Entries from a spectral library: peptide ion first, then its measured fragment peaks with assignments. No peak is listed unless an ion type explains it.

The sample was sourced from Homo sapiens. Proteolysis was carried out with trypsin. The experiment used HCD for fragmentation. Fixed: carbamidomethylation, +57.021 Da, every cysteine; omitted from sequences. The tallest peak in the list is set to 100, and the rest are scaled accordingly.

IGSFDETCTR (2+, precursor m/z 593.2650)
120.08	83 F immonium
143.12	26 a2
171.11	63 b2
175.12	66 y1
240.13	22 b3-18
258.14	36 b3
436.20	18 y3
537.24	46 y4
666.28	49 y5
781.31	100 y6
928.38	37 y7
1015.41	40 y8
1072.44	91 y9
Est. probability: 99%

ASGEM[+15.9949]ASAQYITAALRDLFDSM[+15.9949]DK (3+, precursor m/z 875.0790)
120.08	79 F immonium
129.10	43 y1-18
130.09	29 y1-17
136.08	47 Y immonium
147.11	68 y1
159.08	34 b2
185.13	18 int(AL)
187.07	42 int(GE)
198.09	38 b3-18
200.10	18 int(AQ)
216.10	20 b3
219.08	26 int(M[+15.9949]A)
274.10	19 int(SGE)
277.09	19 int(EM[+15.9949])
334.11	38 int(GEM[+15.9949])
345.14	36 b4
428.18	22 b5-64
474.17	27 b5-18
492.18	29 b5
496.21	62 y4
499.21	21 b6-64
749.86	27 y13^2
806.40	32 y14^2
887.94	38 y15^2
943.46	18 y16-17^2
951.97	50 y16^2
955.49	27 y17-64^2
987.49	72 y17^2
999.00	40 y18-64^2
1031.00	100 y18^2
1034.52	32 y19-64^2
1066.52	89 y19^2
1108.04	22 y20-64^2
1140.04	25 y20^2
Est. probability: 90%

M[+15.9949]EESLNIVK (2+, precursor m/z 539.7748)
129.10	100 y1-18
130.09	55 y1-17
147.11	93 y1
213.09	16 b2-64
246.18	31 y2
249.09	29 a2
277.09	22 b2
473.31	16 y4
507.78	40 p-64^2
531.27	16 p-17^2
673.42	32 y6
802.47	33 y7
Est. probability: 99%